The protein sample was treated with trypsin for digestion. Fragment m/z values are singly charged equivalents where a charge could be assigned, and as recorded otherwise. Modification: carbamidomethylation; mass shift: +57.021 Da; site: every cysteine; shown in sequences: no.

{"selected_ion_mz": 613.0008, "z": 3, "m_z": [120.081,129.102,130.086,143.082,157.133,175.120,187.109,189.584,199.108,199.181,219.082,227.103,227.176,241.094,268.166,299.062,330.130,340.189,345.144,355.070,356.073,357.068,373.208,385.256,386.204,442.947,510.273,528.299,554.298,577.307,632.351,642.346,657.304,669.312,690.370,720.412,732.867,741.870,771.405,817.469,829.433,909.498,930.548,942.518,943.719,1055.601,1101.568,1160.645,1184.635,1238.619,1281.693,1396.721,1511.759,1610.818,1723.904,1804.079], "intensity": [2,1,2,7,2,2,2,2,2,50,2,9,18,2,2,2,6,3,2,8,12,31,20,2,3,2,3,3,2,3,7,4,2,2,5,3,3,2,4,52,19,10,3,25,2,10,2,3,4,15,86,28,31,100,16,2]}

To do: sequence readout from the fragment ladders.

With a charge of 3+, the precursor at m/z 613.0008 amounts to 1835.981 Da as a neutral molecule.

Series: y; read from: C-terminus; start: water plus a proton (19.018):
y(n) 373.208: +354.190 = a gap (residues unknown)
y(n) 510.273: +137.065 = H
y(n) 829.433: +319.160 = a gap consistent with R + Y
y(n) 942.518: +113.085 = L/I
y(n) 1055.601: +113.083 = L/I
y(n) 1184.635: +129.034 = E
y(n) 1281.693: +97.058 = P
y(n) 1396.721: +115.028 = D
y(n) 1511.759: +115.038 = D
y(n) 1610.818: +99.059 = V
y(n) 1723.904: +113.086 = L/I
Subtract the last y ion from the whole peptide (MH+): 113.08 = L/I

Partial sequence: LLVDDPELL[319.160 Da]H[354.190 Da]. Any L could be I.

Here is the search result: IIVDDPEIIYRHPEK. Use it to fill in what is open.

Gap 319.160 -> YR (319.164)
Gap 354.190 -> PEK (354.190)
The whole peptide comes to 1835.978 Da, against 1835.981 measured.

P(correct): 99%
Explained peaks: [(129.102, "y1-18"), (130.086, "y1-17"), (187.109, "y3^2"), (199.108, "int. PE-28"), (199.181, "a2"), (227.103, "int. PE"), (227.176, "b2"), (330.130, "int. VDD"), (340.189, "int. PEI"), (373.208, "y3"), (510.273, "y4"), (528.299, "y8^2"), (632.351, "y10-18^2"), (829.433, "y6"), (942.518, "y7"), (1055.601, "y8"), (1184.635, "y9"), (1281.693, "y10"), (1396.721, "y11"), (1511.759, "y12"), (1610.818, "y13"), (1723.904, "y14")]